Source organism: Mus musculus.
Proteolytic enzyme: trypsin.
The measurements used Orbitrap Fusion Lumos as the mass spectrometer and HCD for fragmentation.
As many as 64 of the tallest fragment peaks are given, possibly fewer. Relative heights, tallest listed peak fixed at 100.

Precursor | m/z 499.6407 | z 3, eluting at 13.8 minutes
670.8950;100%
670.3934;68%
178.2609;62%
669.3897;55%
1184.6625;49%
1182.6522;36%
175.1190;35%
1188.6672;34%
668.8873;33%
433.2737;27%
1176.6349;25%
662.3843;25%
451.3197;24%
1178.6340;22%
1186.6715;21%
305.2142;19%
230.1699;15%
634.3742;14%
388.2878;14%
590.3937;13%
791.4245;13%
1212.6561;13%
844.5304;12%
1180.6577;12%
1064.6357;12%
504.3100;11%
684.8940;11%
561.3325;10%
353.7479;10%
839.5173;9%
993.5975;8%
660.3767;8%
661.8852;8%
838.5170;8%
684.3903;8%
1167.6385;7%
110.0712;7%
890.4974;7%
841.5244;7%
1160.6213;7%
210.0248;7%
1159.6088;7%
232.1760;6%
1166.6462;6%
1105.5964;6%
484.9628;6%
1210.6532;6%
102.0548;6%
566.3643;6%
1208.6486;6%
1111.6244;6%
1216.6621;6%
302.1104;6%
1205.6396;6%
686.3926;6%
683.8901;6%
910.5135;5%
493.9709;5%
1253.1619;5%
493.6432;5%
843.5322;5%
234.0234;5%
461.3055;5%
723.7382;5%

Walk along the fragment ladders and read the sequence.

The precursor at m/z 499.6407, charge 3+, has a neutral mass of 1495.900 Da.

y ladder (C-terminus first), start = water + proton (19.018):
y1 175.1190: +156.1012 = R
y? 993.5975: +818.4785 = a gap that this step does not resolve
y? 1064.6357: +71.0382 = A
Remainder from the last y ion to MH+: 432.27 = Q with the terminal +304.21

With a proton (1.007) as the starting point, the b ladder from the N-terminus reads:
b1 433.2737: +432.2664 = Q with the terminal +304.21
b2 504.3100: +71.0363 = A
b3 561.3325: +57.0225 = G
b4 662.3843: +101.0518 = T
b5 791.4245: +129.0402 = E
b6 890.4974: +99.0729 = V
MH+ less water exceeds the last b ion by 588.40, corresponding to a gap, perhaps K(+304.21) + R

Given the precursor mass, the b ion at 890.4974 and the y ion at 175.1190 break bonds that are 432.30 apart: K(+304.21)

The match is [TMTpro]-QAGTEVK[TMTpro]R (calculated mass 1495.897 Da).

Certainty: 99%
What each peak is:
- y1, 175.12
- b1, 433.27
- b4, 662.38
- tag ion, 305.21
- y2-NH3, 590.39
- b5, 791.42
- y7, 1064.64
- b2, 504.31
- b3, 561.33
- y3++, 353.75
- y6, 993.60
- b6, 890.50
- E immonium, 102.05
- precursor-NH3+++, 493.97
- precursor-H2O+++, 493.64